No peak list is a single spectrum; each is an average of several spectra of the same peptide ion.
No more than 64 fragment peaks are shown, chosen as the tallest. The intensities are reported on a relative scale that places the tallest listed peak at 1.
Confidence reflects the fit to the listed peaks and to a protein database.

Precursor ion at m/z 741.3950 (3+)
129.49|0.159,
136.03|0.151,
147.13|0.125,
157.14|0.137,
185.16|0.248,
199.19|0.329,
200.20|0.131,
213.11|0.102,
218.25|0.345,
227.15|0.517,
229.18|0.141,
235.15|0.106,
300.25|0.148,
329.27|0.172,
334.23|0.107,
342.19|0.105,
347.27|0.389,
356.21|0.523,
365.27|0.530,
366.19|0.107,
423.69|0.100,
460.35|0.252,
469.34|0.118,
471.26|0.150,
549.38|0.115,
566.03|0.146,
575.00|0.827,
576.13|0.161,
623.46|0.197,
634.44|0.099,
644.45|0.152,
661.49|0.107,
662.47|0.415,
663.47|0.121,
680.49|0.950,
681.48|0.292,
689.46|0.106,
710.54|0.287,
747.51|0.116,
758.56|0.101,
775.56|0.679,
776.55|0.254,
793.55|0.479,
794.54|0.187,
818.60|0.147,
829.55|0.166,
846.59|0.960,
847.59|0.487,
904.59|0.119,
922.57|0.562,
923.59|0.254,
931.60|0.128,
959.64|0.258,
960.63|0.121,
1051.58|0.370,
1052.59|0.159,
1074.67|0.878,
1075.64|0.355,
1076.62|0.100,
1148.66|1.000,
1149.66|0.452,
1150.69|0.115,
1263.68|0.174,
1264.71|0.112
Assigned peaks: 147.13 is y1; 218.25 is y2; 347.27 is y3; 460.35 is y4; 623.46 is y5; 680.49 is y6; 793.55 is y7; 922.57 is y8; 1051.58 is y9; 1148.66 is y10; 575.00 is y10++; 1263.68 is y11; 365.27 is b3; 549.38 is b5; 662.47 is b6; 775.56 is b7; 846.59 is b8; 959.64 is b9; 1074.67 is b10; 329.27 is y3-H2O; 904.59 is y8-H2O; 566.03 is y10-H2O++; 644.45 is b6-H2O; 758.56 is b7-NH3; 829.55 is b8-NH3; 634.44 is a6; 747.51 is a7; 818.60 is a8; 136.03 is immonium Y; 366.19 is b3 13C; 663.47 is b6 13C; 681.48 is y6 13C; 776.55 is b7 13C; 794.54 is y7 13C; 847.59 is b8 13C; 923.59 is y8 13C; 960.63 is b9 13C; 1052.59 is y9 13C; 1075.64 is b10 13C; 1149.66 is y10 13C; 1264.71 is y11 13C
Assignment: NLHPSLLALDPEEIGYLEAK
Certainty: 99%
PTMs: none | Calculated monoisotopic mass: 2221.1630 Da | Matched intensity: 77%

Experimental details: The sample was taken from Zea mays. Precursor fragmentation: HCD. Fragment m/z values are accurate only to about 0.5.